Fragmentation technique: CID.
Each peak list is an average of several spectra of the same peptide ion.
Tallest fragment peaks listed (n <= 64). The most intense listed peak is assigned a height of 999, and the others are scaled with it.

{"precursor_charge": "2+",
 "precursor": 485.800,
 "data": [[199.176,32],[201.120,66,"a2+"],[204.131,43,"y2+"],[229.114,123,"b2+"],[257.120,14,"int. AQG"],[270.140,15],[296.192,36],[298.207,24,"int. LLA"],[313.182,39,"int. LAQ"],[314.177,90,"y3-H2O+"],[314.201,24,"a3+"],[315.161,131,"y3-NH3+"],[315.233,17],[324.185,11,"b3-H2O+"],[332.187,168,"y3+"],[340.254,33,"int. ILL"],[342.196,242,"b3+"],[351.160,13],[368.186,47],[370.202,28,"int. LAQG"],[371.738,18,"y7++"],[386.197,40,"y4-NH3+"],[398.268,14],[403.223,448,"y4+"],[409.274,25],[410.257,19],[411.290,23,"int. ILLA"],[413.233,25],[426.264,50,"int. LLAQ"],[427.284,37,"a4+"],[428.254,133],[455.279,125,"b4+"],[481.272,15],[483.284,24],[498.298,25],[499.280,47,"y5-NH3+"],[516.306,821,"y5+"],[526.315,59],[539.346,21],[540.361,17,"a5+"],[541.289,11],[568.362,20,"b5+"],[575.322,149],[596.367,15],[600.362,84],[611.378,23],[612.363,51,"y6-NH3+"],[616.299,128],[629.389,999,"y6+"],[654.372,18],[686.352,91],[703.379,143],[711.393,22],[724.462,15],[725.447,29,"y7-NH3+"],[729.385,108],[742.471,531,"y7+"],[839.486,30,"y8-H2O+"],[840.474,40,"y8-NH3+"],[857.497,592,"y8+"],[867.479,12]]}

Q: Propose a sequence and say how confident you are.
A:
#1 LDILLAQGK (firm)

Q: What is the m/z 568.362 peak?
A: m/z: 568.362 | Ion: b5+ | Description: the first 5 residues (LDILL), charge 1+

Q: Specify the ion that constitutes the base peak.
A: That's y6+ at m/z 629.389, in other words the last 6 residues (LLAQGK), charge 1+.

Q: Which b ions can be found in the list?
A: b2, b3, b4 and b5.

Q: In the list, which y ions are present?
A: y2, y3, y4, y5, y6, y7 and y8.